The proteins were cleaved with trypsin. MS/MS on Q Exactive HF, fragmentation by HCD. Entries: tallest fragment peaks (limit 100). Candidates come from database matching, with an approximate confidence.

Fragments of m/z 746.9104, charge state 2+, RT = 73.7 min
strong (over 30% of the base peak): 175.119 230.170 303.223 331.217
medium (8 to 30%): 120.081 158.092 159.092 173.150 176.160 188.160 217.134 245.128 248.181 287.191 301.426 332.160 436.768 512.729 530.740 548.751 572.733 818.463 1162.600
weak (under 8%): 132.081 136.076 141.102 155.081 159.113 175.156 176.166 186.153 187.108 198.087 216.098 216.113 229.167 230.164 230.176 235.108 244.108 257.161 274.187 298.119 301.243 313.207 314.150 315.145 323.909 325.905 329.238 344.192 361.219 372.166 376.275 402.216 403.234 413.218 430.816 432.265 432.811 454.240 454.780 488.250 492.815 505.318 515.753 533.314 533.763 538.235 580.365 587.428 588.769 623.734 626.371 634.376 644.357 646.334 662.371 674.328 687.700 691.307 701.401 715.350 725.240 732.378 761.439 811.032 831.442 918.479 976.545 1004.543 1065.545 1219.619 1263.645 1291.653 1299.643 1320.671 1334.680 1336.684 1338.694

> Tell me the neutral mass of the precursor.
Result 1491.806 Da; calc: (m/z − 1.00728) × 2.

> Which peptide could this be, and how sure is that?
(tmt)-TPFSVGWQSVR
Conf.: 99%

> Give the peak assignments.
175.119	y1
274.187	y2
361.219	y3
732.378	y6
831.442	y7
918.479	y8
1065.545	y9
1162.600	y10
331.217	b1
662.371	b4
761.439	b5
818.463	b6
1004.543	b7
158.092	y1-NH3
257.161	y2-NH3
344.192	y3-NH3
715.350	y6-NH3
644.357	b4-H2O
303.223	a1
634.376	a4
976.545	a7
314.150	PFS-H2O internal
332.160	PFS internal
372.166	GWQ internal
488.250	PFSVG internal
674.328	PFSVGW internal
120.081	imm(F)
159.092	imm(W)
230.170	whole tag

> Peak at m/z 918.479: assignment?
Ion y8 is the peak at m/z 918.479: the last 8 residues (SVGWQSVR), charge 1+.

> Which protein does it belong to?
Contactin-3 (Cntn3, Q07409), residues 637 to 647.